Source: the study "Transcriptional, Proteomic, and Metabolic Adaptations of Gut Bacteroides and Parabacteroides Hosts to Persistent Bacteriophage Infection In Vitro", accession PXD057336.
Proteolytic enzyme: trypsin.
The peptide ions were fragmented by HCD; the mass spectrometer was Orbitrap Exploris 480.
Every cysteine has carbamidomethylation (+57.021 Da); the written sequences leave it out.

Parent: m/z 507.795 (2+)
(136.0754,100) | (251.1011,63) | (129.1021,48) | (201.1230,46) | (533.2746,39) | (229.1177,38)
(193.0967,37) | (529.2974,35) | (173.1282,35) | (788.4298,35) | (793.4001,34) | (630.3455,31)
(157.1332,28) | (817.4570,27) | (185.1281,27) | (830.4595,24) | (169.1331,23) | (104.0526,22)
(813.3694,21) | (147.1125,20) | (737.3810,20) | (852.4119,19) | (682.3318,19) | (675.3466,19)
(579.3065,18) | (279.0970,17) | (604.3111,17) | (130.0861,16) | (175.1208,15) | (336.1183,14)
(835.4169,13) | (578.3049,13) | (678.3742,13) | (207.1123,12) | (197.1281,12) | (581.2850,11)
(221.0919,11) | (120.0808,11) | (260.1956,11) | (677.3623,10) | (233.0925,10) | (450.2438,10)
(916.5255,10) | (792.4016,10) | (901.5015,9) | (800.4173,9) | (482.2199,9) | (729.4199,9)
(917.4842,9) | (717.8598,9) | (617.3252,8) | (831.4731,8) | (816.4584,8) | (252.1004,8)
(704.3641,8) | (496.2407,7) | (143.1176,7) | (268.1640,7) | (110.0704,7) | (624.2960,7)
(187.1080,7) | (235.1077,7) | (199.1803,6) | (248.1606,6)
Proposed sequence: LATVTPGDLK
Posterior probability: 99%
Mods: none
Elemental formula: C45H79N11O15
Theoretical neutral mass: 1013.5757 Da
Share of listed intensity explained: 23%
Backbone bonds with an ion: 7 of 9
Neutral mass: 1013.575 Da
Order not fixed by the main ion series: P6-D8
Peak identities: y1-H2O (129.10); y5 (529.30); y6 (630.35); a2 (157.13); b2 (185.13); y8 (830.46); y1 (147.11); b8-H2O (737.38); y1-NH3 (130.09); y2 (260.20); y9 (901.50); y7 (729.42); b3-H2O (268.16)
Probably mixed in: VELAAPGMTK, charge 2, m/z 508.77; its peaks: b2 (229.12); y2 (248.16); y5 (533.27); y6 (604.31); y7 (675.35); y8 (788.43)